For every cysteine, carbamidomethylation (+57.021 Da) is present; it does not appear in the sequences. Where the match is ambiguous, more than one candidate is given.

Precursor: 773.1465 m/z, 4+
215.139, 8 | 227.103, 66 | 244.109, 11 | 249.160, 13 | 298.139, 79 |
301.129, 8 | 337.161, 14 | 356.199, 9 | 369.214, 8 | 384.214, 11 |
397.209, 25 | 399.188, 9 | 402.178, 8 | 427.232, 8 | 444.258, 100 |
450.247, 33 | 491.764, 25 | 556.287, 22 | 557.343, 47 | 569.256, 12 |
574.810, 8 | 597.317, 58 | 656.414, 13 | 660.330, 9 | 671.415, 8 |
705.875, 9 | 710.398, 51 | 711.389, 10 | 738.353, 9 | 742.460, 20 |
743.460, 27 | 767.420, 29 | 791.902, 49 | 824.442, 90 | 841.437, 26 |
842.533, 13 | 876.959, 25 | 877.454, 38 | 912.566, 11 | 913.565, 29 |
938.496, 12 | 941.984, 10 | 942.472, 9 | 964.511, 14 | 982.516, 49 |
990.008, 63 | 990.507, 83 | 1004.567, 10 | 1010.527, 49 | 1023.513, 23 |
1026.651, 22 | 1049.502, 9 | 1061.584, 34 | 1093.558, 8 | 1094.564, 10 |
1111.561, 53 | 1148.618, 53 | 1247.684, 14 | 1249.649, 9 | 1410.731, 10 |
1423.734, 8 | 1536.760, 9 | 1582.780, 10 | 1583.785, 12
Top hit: HAGAIFLGGWTPEAVGDYVSGPNHVLPTAR
Match probability: 99%
Mass error: +1.6 ppm
Matched intensity: 78%
Cleavages seen: 19 of 29
From protein: Histidinol dehydrogenase (hisD, A1B3F7)
Residues: 345-374
Taxon: Paracoccus denitrificans
Stretches of unproven order: H1-A4, P12-E13, G16-D17, P22-H24, P27-R30
Peak identities: 444.258 (y4), 557.343 (y5), 656.414 (y6), 1004.567 (y9), 1061.584 (y10), 1148.618 (y11), 574.810 (y11^2+), 1247.684 (y12), 1410.731 (y13), 705.875 (y13^2+), 1582.780 (y15), 791.902 (y15^2+), 841.437 (y16^2+), 876.959 (y17^2+), 990.008 (y19^2+), 660.330 (y19^3+), 337.161 (b4), 450.247 (b5), 597.317 (b6), 710.398 (b7), 767.420 (b8), 384.214 (b8^2+), 824.442 (b9), 1010.527 (b10), 1111.561 (b11), 556.287 (b11^2+), 427.232 (y4-17), 1093.558 (b11-18), 227.103 (internal-PE), 244.109 (internal-GW), 298.139 (internal-PEA), 301.129 (internal-GGW), 397.209 (internal-PEAV), 399.188 (internal-TPEA), 402.178 (internal-GGWT), 569.256 (internal-PEAVGD), 877.454 (y17^2+ iso1), 990.507 (y19^2+ iso1), 1094.564 (b11-18 iso1), 1583.785 (y15 iso1)

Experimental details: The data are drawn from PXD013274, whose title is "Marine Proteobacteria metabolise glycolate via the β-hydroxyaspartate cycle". The sample was sourced from Paracoccus denitrificans PD1222. Experimental condition: strain: PD1222; material: cells; time: mid-exponential phase; extract: SDS lysate, tryptic peptides (SP3). The enzyme used for digestion was trypsin. Acquired on Q Exactive.